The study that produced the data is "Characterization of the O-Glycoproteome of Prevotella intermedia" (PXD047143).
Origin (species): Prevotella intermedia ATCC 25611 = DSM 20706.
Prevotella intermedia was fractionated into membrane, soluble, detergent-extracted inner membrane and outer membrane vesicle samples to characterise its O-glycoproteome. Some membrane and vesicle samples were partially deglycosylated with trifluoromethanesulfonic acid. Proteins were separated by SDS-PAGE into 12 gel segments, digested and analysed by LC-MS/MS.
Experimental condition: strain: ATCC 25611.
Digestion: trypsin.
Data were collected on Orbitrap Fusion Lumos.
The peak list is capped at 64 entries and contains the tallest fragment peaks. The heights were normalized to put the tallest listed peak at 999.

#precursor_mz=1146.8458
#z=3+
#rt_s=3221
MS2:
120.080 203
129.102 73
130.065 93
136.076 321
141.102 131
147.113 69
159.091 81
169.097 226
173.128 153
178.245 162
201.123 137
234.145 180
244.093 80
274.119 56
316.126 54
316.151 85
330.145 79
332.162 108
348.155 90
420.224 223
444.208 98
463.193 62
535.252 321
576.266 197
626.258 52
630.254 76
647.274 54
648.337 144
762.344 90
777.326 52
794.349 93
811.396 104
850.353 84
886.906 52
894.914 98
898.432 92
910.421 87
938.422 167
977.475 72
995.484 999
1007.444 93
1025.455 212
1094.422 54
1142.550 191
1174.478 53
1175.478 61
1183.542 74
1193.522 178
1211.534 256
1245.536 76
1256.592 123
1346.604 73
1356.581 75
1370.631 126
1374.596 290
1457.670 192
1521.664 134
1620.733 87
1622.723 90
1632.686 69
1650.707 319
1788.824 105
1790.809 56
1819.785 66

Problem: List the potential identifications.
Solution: SLDQIDEHSWYFEPAYSNNFPSYIDWSK (0.99)

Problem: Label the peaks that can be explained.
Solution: 120.08 = imm F | 129.10 = y1-H2O | 136.08 = imm Y | 141.10 = int(PA-CO) | 147.11 = y1 | 159.09 = imm W | 169.10 = int(PA) | 173.13 = a2 | 201.12 = b2 | 234.15 = y2 | 244.09 = int(DQ) | 274.12 = int(SW) | 316.13 = int(SNN) | 316.15 = b3 | 330.15 = int(PSY-H2O) | 332.16 = int(PAY) | 348.16 = int(PSY) | 420.22 = y3 | 444.21 = b4 | 463.19 = int(SNNF) | 535.25 = y4 | 576.27 = int(PSYID) | 626.26 = int(WYFE) | 647.27 = int(PAYSNN) | 648.34 = y5 | 762.34 = int(PSYIDW) | 811.40 = y6 | 894.91 = y15++ | 898.43 = y7 | 910.42 = a8 | 938.42 = b8 | 977.48 = y8-H2O | 995.48 = y8 | 1007.44 = b9-H2O | 1025.46 = b9 | 1142.55 = y9 | 1183.54 = a10 | 1193.52 = b10-H2O | 1211.53 = b10 | 1256.59 = y10 | 1346.60 = a11 | 1356.58 = b11-H2O | 1370.63 = y11 | 1374.60 = b11 | 1457.67 = y12 | 1521.66 = b12 | 1620.73 = y13 | 1632.69 = b13-H2O | 1650.71 = b13 | 1788.82 = y15

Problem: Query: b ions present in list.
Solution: b2, b3, b4, b8, b9, b10, b11, b12 and b13.